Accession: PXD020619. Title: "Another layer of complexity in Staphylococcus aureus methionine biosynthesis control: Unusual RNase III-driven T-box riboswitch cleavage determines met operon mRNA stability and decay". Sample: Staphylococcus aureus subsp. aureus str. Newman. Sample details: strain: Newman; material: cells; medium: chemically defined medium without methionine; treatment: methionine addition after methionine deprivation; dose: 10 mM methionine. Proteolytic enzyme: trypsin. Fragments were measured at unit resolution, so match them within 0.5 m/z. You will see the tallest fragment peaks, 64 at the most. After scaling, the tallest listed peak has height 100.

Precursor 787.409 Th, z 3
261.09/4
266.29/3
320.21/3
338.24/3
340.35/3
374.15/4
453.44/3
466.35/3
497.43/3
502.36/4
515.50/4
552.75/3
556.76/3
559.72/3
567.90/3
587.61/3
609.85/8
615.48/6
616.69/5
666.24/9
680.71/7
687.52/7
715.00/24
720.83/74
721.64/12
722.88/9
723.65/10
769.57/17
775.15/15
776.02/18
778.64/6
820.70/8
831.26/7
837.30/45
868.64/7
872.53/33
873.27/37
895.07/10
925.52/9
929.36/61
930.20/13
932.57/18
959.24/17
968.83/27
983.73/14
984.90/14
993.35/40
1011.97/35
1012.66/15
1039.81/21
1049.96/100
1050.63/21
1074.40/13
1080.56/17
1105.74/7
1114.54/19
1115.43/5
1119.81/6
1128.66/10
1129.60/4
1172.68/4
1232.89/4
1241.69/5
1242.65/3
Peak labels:
| m/z | ion |
|---|---|
| 320.21 | b3-H2O |
| 338.24 | b3 |
| 666.24 | y11++ |
| 720.83 | y18+++ |
| 837.30 | y14++ |
| 868.64 | y7 |
| 895.07 | y15++ |
| 925.52 | b16++ |
| 968.83 | y16++ |
| 983.73 | y8 |
| 1011.97 | y17++ |
| 1039.81 | b18++ |
| 1080.56 | y18++ |
| 1119.81 | y9 |
| 1128.66 | b10 |
| 1129.60 | b10 isotope |
| 1232.89 | y10 |
| 1241.69 | b11 |
| 1242.65 | b11 isotope |
Top hit: AEHSFDVNEVIK(+8)DFPILDQK(+8)
Assignment confidence: 99%
Lower-ranked matches: -
Modified residues: a heavy SILAC label on K12 and a heavy SILAC label on K20; Chemical formula: C94[13C]12H162N22[15N]4O34; Calculated monoisotopic mass: 2359.2031 Da; Matched intensity: 33%; Backbone bonds with an ion: 12 of 19; Measured neutral mass: 2359.205 Da